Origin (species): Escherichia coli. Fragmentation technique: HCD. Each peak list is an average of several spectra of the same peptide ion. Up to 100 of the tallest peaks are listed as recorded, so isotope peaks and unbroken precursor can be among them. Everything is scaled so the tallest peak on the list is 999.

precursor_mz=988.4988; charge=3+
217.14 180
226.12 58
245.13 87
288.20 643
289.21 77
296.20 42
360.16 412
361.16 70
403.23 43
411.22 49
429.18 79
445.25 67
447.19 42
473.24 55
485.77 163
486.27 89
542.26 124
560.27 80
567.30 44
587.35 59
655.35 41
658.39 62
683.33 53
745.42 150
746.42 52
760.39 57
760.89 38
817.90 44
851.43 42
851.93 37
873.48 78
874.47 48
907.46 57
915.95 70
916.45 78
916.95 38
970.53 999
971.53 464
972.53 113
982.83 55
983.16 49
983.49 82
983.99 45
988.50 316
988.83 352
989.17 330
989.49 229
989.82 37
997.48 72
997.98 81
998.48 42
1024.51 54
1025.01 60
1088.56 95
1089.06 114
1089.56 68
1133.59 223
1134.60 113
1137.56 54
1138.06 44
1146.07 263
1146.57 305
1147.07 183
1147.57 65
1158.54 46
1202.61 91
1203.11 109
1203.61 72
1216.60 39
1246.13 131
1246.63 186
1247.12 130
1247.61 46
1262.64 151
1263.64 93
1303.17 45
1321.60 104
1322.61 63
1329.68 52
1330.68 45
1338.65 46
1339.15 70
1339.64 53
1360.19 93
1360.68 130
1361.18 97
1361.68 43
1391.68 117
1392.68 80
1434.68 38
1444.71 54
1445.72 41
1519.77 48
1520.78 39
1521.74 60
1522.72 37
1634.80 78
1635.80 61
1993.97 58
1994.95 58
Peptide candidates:
1. LMDLSIN[+0.9840]KNWIDKEEYPQSAAIDLR [95%]
Modifications: deamidation on N7
Chemical formula: C131H207N33O43S
Monoisotopic mass: 2962.4746 Da
Fragment assignments:
* 970.53 = y9
* 288.20 = y2
* 971.53 = y9 iso1
* 360.16 = b3
* 988.83 = precursor+++ iso1
* 989.17 = precursor+++ iso2
* 988.50 = precursor+++
* 1146.57 = y19++ iso1
* 1146.07 = y19++
* 989.49 = precursor+++ iso3
* 1133.59 = y10
* 1246.63 = y21++ iso1
* 1147.07 = y19++ iso2
* 217.14 = a2
* 485.77 = y9++
* 1262.64 = y11
* 745.42 = y7
* 1246.13 = y21++
* 1247.12 = y21++ iso2
* 1360.68 = y23++ iso1
* 542.26 = b5-H2O
* 1391.68 = y12
* 1089.06 = y18++ iso1
* 1134.60 = y10 iso1
* 972.53 = y9 iso2
* 1203.11 = y20++ iso1
* 1361.18 = y23++ iso2
* 1088.56 = y18++
* 1360.19 = y23++
* 1263.64 = y11 iso1
* 1202.61 = y20++
* 486.27 = y9++ iso1
* 245.13 = b2
* 983.49 = precursor-NH3+++ iso2
* 997.98 = b16++ iso1
* 1392.68 = y12 iso1
* 560.27 = b5
* 1634.80 = y14
* 873.48 = y8
* 916.45 = b15++ iso1
* 289.21 = y2 iso1
* 1203.61 = y20++ iso2
* 997.48 = b16++
* 915.95 = b15++
* 1339.15 = b23++ iso1
* 361.16 = b3 iso1
* 1089.56 = y18++ iso2
* 445.25 = a4
* 1147.57 = y19++ iso3
* 658.39 = y6
* 1635.80 = y14 iso1
* 1025.01 = y17++ iso1
* 587.35 = y5
* 1993.97 = b16
* 226.12 = internal PQ
* 1994.95 = b16 iso1
* 760.39 = y13++
* 982.83 = precursor-NH3+++
* 473.24 = b4
* 1444.71 = b12
* 1137.56 = y19-NH3++
* 1024.51 = y17++
* 1339.64 = b23++ iso2
* 1329.68 = b11
* 746.42 = y7 iso1
* 983.16 = precursor-NH3+++ iso1
* 1519.77 = y13
* 874.47 = y8 iso1
* 1338.65 = b23++
* 1247.61 = y21++ iso3
* 1330.68 = b11 iso1
* 1138.06 = y19-NH3++ iso1
* 817.90 = y14++
* 567.30 = y10++
* 403.23 = y3
* 1361.68 = y23++ iso3
* 851.43 = b14++
* 998.48 = b16++ iso2
* 447.19 = internal MDLS
* 1445.72 = b12 iso1
* 655.35 = b6-H2O
* 1520.78 = y13 iso1
* 1216.60 = b10
* 760.89 = y13++ iso1
* 916.95 = b15++ iso2
* 851.93 = b14++ iso1